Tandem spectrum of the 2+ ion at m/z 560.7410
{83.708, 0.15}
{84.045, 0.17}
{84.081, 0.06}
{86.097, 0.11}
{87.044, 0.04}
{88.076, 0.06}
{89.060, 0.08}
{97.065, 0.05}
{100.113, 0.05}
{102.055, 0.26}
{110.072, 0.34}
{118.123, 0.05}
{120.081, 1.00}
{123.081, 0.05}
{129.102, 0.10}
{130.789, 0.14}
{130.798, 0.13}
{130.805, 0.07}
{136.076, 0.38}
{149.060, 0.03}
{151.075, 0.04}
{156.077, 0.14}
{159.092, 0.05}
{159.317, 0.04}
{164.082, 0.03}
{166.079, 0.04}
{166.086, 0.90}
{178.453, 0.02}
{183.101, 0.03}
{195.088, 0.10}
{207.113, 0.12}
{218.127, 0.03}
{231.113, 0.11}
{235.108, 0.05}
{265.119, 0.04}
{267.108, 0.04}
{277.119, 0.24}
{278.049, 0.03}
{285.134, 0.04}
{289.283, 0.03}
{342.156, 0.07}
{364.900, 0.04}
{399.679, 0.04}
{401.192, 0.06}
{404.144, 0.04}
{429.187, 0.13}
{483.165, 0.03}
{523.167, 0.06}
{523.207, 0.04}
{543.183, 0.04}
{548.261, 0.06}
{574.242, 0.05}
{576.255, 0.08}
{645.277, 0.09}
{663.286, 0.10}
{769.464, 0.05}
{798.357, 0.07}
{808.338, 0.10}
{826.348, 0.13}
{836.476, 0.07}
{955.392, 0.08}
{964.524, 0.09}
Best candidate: AYGHFSYEF
Posterior probability: 0.99
Mods: none
Molecular formula: C55H65N11O15
Calculated monoisotopic mass: 1119.4662 Da
Error: +1.1 ppm
Intensity explained: 66%
Bond coverage: 6 of 8
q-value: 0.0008
From protein: Alpha-protein kinase 1 (ALPK1, Q96QP1)
Species: Homo sapiens
Precursor neutral mass: 1119.467 Da
Identified fragments: 166.086 y1, 235.108 b2, 429.187 b4, 576.255 b5, 663.286 b6, 826.348 b7, 955.392 b8, 277.119 y2-H2O, 645.277 b6-H2O, 808.338 b7-H2O, 207.113 a2, 401.192 a4, 548.261 a5, 798.357 a7, 195.088 int GH, 285.134 int HF, 342.156 int GHF, 84.045 Imm-E-H2O, 102.055 Imm-E, 110.072 Imm-H, 120.081 Imm-F, 136.076 Imm-Y

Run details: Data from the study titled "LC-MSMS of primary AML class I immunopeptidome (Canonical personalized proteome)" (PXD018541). organism=Homo sapiens. Recorded for this sample: material: leukemic blasts; clinical group: acute myeloid leukemia; extract: MHC class I peptides. Enzyme field: none; sample not digested. Data were collected on Q Exactive HF.